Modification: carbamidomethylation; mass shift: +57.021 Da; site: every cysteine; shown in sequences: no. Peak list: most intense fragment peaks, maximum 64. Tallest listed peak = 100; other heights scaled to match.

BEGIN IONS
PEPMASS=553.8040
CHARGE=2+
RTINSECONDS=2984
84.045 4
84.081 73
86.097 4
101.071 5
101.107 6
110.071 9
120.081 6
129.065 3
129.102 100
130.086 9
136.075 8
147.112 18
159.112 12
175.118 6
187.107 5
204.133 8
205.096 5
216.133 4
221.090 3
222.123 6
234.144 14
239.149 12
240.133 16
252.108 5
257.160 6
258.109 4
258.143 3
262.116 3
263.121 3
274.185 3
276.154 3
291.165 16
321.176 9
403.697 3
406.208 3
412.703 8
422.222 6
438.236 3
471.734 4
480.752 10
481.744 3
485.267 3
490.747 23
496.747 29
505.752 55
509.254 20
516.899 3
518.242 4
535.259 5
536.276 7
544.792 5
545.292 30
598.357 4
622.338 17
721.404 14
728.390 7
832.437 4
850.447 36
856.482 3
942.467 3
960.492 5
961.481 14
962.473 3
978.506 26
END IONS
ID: KQEVISTSSK
Certainty: very high
Modifications: none
Molecular formula: C46H83N13O18
Share of listed intensity explained: 65%
Bonds covered: 9 of 9
Source protein: Small ribosomal subunit protein RACK1 (RACK1, P63244)
Position in protein: 271-280
Organism: Homo sapiens
Fragment matches: 84.045 -> imm E-H2O | 84.081 -> imm K-NH3 | 86.097 -> imm L/I | 101.071 -> imm Q | 101.107 -> a1 | 129.102 -> y1-H2O | 130.086 -> y1-NH3 | 147.112 -> y1 | 216.133 -> y2-H2O | 234.144 -> y2 | 239.149 -> b2-H2O | 240.133 -> b2-NH3 | 257.160 -> b2 | 258.109 -> internal QE | 291.165 -> b5-NH3^2+ | 321.176 -> y3 | 422.222 -> y4 | 480.752 -> b9^2+ | 485.267 -> b4 | 509.254 -> y5 | 545.292 -> precursor-NH3^2+ | 598.357 -> b5 | 622.338 -> y6 | 721.404 -> y7 | 832.437 -> y8-H2O | 850.447 -> y8 | 960.492 -> b9 | 961.481 -> y9-NH3 | 978.506 -> y9

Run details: Organism of origin: Homo sapiens. Fragmentation technique: HCD.